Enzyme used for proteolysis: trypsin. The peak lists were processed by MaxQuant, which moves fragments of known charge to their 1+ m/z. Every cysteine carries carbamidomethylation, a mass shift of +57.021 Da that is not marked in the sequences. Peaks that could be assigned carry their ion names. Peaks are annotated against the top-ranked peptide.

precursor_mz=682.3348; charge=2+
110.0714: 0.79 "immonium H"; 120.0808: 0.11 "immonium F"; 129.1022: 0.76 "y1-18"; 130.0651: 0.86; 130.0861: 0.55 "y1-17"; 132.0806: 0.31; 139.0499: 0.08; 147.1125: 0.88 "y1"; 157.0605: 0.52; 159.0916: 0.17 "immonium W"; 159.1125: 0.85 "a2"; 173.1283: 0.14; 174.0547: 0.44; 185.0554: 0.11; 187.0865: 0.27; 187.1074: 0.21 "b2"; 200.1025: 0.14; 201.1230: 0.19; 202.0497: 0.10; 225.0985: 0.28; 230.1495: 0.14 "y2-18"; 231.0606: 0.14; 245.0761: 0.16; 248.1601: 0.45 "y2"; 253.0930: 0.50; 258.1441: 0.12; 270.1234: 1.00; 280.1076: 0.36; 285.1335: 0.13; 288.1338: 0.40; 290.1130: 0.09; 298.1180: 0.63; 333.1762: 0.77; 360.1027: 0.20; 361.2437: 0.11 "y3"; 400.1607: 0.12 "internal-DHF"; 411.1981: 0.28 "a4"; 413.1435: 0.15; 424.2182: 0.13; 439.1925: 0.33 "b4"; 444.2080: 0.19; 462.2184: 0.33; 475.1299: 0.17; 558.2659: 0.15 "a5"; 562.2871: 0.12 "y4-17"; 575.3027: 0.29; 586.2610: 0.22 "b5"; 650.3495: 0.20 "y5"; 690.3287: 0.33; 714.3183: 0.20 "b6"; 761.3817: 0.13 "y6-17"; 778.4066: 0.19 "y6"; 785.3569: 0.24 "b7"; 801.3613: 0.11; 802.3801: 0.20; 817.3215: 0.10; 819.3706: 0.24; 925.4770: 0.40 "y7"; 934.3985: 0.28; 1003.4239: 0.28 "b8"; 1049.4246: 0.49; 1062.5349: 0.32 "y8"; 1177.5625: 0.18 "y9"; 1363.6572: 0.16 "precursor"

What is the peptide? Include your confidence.
SVDHFQAW(+31.99)LTK
How sure: 90%

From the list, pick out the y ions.
y1, y2, y3, y5, y6, y7, y8 and y9.

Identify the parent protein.
Spectrin beta chain, non-erythrocytic 2 (LOC118267743, A0A9R0DMT1, Spodoptera frugiperda), residues 1067 to 1077 (shared; other genes: 2).

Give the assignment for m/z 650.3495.
The ion observed at m/z 650.3495 is y5. It represents the last 5 residues (AWLTK), charge 1+.

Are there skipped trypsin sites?
None were missed.